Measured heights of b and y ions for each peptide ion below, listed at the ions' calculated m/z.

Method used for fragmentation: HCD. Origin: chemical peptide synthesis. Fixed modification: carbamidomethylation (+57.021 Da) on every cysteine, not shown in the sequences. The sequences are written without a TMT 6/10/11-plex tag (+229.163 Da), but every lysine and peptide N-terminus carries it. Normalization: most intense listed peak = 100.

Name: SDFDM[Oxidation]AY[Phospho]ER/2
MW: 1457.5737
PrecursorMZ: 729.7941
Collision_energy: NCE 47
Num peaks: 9
175.119 100 y1+
304.162 11 y2+
317.202 17 b1+
432.229 65 b2+
547.191 8 y3+
579.298 15 b3+
618.228 17 y4+
694.325 59 b4+
841.360 2 b5+

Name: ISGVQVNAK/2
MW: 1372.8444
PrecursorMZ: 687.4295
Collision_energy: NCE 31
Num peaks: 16
343.254 71 b1+
376.276 30 y1+
430.286 26 b2+
447.313 24 y2+
487.308 16 b3+
561.356 46 y3+
586.376 39 b4+
660.424 32 y4+
714.435 42 b5+
788.483 43 y5+
813.503 28 b6+
887.551 10 y6+
927.546 21 b7+
944.573 26 y7+
998.583 17 b8+
1031.605 100 y8+

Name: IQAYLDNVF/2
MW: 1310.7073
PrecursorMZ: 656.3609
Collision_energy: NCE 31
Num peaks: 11
166.086 8 y1+
265.155 4 y2+
343.254 7 b1+
379.198 2 y3+
471.313 10 b2+
542.350 46 b3+
705.413 87 b4+
818.497 32 b5+
933.524 66 b6+
1047.567 100 b7+
1146.636 3 b8+

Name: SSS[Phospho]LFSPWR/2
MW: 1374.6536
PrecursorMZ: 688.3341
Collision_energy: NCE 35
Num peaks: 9
175.119 100 y1+
317.202 33 b1+
361.198 4 y2+
404.234 22 b2+
458.251 68 y3+
545.283 60 y4+
692.352 25 y5+
805.436 42 y6+
831.385 11 b5+

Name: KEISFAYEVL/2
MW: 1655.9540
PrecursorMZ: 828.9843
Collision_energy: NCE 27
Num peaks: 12
132.102 1 y1+
231.170 4 y2+
532.331 5 b5++
567.850 15 b6++
649.381 20 b7++
713.903 100 b8++
763.437 79 b9++
916.587 1 b4+
1063.655 1 b5+
1134.692 3 b6+
1297.756 2 b7+
1426.798 2 b8+

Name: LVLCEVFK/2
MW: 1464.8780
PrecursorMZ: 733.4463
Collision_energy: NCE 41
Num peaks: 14
343.254 100 b1+
376.276 40 y1+
442.323 70 b2+
523.344 44 y2+
555.407 30 b3+
622.413 21 y3+
715.437 20 b4+
751.455 14 y4+
844.480 47 b5+
911.486 22 y5+
943.548 20 b6+
1024.570 19 y6+
1090.617 6 b7+
1123.638 10 y7+

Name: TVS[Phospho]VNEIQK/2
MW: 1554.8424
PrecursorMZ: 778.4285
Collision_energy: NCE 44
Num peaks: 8
331.218 100 b1+
376.276 65 y1+
430.286 56 b2+
504.334 52 y2+
617.418 25 y3+
746.461 12 y4+
860.504 13 y5+
959.572 4 y6+

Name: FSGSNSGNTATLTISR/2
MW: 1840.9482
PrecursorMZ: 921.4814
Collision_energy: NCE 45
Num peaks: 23
175.119 100 y1+
262.151 29 y2+
375.235 17 y3+
377.239 71 b1+
464.271 39 b2+
476.283 15 y4+
521.292 40 b3+
589.367 13 y5+
608.324 43 b4+
690.414 9 y6+
722.367 54 b5+
761.452 11 y7+
809.399 31 b6+
862.499 5 y8+
866.421 42 b7+
980.464 42 b8+
1033.564 5 y10+
1081.511 11 b9+
1120.596 4 y11+
1152.548 5 b10+
1253.596 2 b11+
1378.692 2 y14+
1465.724 4 y15+

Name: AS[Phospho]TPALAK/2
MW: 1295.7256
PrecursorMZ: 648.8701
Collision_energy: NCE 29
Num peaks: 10
301.207 41 b1+
376.276 64 y1+
447.313 39 y2+
468.206 39 b2+
560.397 14 y3+
569.253 14 b3+
728.487 100 y5+
829.534 46 y6+
850.427 9 b6+
921.464 11 b7+

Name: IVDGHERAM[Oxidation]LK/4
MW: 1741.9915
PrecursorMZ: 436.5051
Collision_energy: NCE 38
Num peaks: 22
343.254 79 b1+
346.196 15 b7+++
369.875 8 b8+++
376.219 10 b5++
376.276 100 y1+
377.216 22 y7+++
396.224 13 y8+++
418.887 4 b9+++
432.270 13 y5++
440.740 6 b6++
442.323 41 b2+
467.589 2 y10+++
489.360 32 y2+
496.792 64 y6++
518.790 9 b7++
554.309 9 b8++
557.350 97 b3+
565.321 13 y7++
593.832 9 y8++
614.371 53 b4+
651.345 9 y9++
700.880 5 y10++

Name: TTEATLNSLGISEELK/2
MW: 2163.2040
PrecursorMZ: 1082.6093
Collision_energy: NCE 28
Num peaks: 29
331.218 36 b1+
376.276 89 y1+
432.266 21 b2+
489.360 66 y2+
561.308 77 b3+
618.402 38 y3+
632.345 50 b4+
733.393 64 b5+
747.445 18 y4+
834.477 94 y5+
846.477 70 b6+
947.561 19 y6+
960.520 47 b7+
1004.583 100 y7+
1047.552 39 b8+
1117.667 29 y8+
1160.636 56 b9+
1204.699 47 y9+
1217.657 29 b10+
1318.742 54 y10+
1330.742 47 b11+
1417.774 4 b12+
1431.826 27 y11+
1532.873 21 y12+
1546.816 10 b13+
1603.910 24 y13+
1675.859 10 b14+
1732.953 9 y14+
1788.943 8 b15+